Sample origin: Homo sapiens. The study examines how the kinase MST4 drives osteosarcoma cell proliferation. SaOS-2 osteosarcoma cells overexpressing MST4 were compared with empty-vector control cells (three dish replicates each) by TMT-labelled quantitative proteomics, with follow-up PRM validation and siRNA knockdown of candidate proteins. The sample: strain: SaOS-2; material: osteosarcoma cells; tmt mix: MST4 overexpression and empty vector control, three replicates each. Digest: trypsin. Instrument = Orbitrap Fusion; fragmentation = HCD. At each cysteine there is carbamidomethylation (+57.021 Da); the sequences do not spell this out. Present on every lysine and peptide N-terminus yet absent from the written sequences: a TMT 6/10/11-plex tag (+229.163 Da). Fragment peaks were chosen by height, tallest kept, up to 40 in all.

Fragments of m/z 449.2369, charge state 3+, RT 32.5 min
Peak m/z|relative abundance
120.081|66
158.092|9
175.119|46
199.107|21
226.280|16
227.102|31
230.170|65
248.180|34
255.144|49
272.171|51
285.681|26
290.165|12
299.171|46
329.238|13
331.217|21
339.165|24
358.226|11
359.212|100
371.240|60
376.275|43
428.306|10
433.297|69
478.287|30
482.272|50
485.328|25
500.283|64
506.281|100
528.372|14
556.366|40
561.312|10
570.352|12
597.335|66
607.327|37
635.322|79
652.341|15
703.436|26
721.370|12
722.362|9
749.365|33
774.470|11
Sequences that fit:
  EFENPEVPR - 99%
Mods: only the fixed ones
Formula: C57[13C]4H93N14[15N]O19
Theoretical neutral mass: 1344.6877 Da
Mass error: +0.9 ppm
Explained intensity: 72%
Cleavages seen: 8 of 8
Residues the ladder does not order: none
Assignments: 506.28 -> b2, 359.21 -> b1, 635.32 -> b3, 597.34 -> y5, 120.08 -> imm. F, 230.17 -> intact tag, 500.28 -> y4, 371.24 -> y3, 272.17 -> y2, 482.27 -> y4-H2O, 255.14 -> y2-NH3, 299.17 -> y5^2, 175.12 -> y1, 607.33 -> a3, 749.37 -> b4, 227.10 -> internal PE, 478.29 -> a2, 199.11 -> internal PE-CO, 331.22 -> a1, 290.17 -> y5-H2O^2, 721.37 -> a4, 158.09 -> y1-NH3